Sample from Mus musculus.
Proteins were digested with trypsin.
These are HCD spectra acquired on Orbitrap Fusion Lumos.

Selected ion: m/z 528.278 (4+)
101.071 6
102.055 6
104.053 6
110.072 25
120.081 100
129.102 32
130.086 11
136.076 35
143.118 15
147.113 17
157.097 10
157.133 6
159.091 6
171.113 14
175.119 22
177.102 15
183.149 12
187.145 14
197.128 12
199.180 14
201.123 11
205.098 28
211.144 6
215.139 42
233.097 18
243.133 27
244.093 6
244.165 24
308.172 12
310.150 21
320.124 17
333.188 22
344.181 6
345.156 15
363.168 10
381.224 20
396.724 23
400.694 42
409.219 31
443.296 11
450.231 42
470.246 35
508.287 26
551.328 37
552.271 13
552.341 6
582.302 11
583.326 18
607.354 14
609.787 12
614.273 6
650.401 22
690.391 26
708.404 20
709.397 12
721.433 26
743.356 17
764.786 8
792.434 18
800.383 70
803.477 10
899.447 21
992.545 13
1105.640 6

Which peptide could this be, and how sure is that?
ATHVVVTLADGFVGC(+57.02)IHASR
Match probability: 99%

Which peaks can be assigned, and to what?
- 110.072: Imm-H
- 120.081: Imm-F
- 129.102: int. VG-CO
- 157.097: int. VG
- 175.119: y_1
- 177.102: int. GF-CO
- 187.145: int. TL-CO
- 197.128: int. TL-H2O
- 201.123: int. VT
- 205.098: int. GF
- 215.139: int. TL
- 244.093: int. ADG
- 310.150: b_3
- 320.124: int. DGF
- 333.188: y_3
- 400.694: y_7^2
- 409.219: b_4
- 450.231: y_8^2
- 470.246: y_4
- 508.287: b_5
- 552.271: y_10^2
- 583.326: y_5
- 607.354: b_6
- 609.787: y_11^2
- 690.391: b_7-H2O
- 708.404: b_7
- 743.356: y_6
- 800.383: y_7
- 803.477: b_8-H2O
- 899.447: y_8
Another precursor seems to contribute: IETMLGDVAVAVHPK [z=3] - y_1 147.113, b_2 243.133, y_2 244.165, b_3 344.181, y_3 381.224, y_5 551.328, y_6 650.401, y_7 721.433, y_10 992.545, y_11 1105.640